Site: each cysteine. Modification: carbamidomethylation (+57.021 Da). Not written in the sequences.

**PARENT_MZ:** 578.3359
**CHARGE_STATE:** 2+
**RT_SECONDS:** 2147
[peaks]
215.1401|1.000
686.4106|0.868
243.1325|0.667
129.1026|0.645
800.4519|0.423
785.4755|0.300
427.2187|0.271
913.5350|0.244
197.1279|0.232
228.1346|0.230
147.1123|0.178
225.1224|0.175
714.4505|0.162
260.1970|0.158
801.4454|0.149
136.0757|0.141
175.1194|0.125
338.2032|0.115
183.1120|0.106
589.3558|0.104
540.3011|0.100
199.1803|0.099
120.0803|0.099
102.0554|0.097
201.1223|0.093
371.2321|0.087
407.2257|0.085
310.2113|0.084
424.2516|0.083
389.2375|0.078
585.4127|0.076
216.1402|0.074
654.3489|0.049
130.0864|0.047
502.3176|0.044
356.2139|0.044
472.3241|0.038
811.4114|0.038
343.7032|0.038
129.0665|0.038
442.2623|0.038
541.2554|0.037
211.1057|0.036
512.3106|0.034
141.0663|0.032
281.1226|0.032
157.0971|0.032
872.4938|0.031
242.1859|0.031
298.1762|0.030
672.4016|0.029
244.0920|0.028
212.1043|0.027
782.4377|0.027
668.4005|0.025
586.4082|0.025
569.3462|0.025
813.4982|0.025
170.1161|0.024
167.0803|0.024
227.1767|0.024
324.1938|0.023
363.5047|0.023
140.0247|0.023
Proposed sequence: ELINPSIEIK
Confidence: high
Mods: none | Elemental formula: C52H90N12O17 | Theoretical neutral mass: 1154.6547 Da | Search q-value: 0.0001 | Measured neutral mass: 1154.657 Da | Order not shown by the fragments: E1-L2
What each peak is:
215.1401,a(2)
686.4106,y(6)
243.1325,b(2)
129.1026,y(1)-H2O
800.4519,y(7)
427.2187,int(PSIE)
913.5350,y(8)
228.1346,int(IN)
147.1123,y(1)
225.1224,b(2)-H2O
260.1970,y(2)
338.2032,b(3)-H2O
183.1120,int(SI-H2O)
589.3558,y(5)
540.3011,int(PSIEI)
199.1803,int(LI-CO)
102.0554,a(1)
201.1223,int(SI)
371.2321,y(3)-H2O
389.2375,y(3)
654.3489,b(6)
130.0864,y(1)-NH3
502.3176,y(4)
356.2139,b(3)
343.7032,y(6)++
242.1859,y(2)-H2O
298.1762,int(PSI)
212.1043,int(NP)
782.4377,y(7)-H2O
668.4005,y(6)-H2O
227.1767,int(LI)

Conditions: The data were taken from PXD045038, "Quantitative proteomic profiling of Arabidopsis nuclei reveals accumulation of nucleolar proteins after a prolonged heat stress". The sample was taken from Arabidopsis thaliana. The sample: strain: Col-0; material: seedling nuclei; time: 15-day-old seedlings; medium: MS medium with 1% sucrose; extract: nuclear protein extract. Digest: trypsin. Spectra were acquired on Q Exactive Plus.